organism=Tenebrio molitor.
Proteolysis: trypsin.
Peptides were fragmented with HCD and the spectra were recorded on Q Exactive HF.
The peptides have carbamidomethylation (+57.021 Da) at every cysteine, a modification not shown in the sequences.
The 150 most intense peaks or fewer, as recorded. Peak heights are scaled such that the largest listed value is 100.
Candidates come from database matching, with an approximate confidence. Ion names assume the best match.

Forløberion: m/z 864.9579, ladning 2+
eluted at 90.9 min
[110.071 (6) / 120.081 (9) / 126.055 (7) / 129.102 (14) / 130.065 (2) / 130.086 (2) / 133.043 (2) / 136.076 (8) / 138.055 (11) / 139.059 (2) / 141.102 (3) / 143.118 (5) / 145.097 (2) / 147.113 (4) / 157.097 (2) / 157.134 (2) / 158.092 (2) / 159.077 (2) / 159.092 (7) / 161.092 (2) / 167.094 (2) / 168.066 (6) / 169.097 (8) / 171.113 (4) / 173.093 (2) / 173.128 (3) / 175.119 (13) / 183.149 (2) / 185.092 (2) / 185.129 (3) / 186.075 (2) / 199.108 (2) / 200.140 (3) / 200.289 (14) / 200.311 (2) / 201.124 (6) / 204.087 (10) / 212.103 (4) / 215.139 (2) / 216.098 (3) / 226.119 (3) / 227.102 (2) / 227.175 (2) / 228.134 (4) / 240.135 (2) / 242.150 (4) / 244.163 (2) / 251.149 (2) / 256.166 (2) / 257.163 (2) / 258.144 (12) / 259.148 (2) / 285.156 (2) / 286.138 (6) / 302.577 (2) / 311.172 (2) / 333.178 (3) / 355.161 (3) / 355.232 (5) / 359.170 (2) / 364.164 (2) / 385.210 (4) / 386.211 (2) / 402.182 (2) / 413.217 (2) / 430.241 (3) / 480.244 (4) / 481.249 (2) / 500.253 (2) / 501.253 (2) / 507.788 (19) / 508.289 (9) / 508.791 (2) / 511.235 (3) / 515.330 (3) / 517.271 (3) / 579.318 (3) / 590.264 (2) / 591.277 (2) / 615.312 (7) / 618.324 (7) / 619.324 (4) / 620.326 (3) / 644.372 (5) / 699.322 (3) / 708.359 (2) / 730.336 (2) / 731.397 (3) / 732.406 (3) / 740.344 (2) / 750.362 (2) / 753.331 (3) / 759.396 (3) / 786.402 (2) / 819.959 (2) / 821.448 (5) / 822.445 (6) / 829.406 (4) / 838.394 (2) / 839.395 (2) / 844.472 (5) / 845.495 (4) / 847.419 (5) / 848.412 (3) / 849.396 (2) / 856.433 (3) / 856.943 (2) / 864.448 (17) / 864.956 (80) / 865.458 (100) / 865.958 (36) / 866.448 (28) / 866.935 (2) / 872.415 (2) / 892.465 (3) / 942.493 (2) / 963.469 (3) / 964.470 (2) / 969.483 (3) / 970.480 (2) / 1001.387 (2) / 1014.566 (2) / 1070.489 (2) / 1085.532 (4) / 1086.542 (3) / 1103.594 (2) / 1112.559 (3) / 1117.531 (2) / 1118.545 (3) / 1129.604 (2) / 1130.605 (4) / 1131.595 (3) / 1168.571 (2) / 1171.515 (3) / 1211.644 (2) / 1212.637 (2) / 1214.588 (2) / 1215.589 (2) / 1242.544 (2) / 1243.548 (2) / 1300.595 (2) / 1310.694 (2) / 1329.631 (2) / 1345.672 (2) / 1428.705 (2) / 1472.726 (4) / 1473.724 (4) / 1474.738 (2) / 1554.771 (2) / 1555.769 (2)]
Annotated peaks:
175.119 y1
515.330 y4
644.372 y5
759.396 y6
1014.566 y8
507.788 y8^2
1129.604 y9
171.113 b2
242.150 b3
402.182 b4
501.253 b5
1085.532 b10
1214.588 b11
158.092 y1-NH3
257.163 y2-NH3
1112.559 y9-NH3
1211.644 y10-NH3
1310.694 y11-NH3
143.118 a2
864.956 p^2
133.043 C(cam) immonium
508.289 y8^2 isotope
508.791 y8^2 2nd isotope
865.458 p^2 isotope
865.958 p^2 2nd isotope
1086.542 b10 isotope
1212.637 y10-NH3 isotope
1215.589 b11 isotope
Sequence: GLACVVDVRDELQVR
Chance of being right: 99%
Close rivals: none
Elemental formula: C72H125N23O24S
Calculated mass: 1727.8989 Da
Precursor mass error: +1.4 ppm
Intensity explained: 42%
Bond coverage: 10 of 14
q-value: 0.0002
Organism: Tenebrio molitor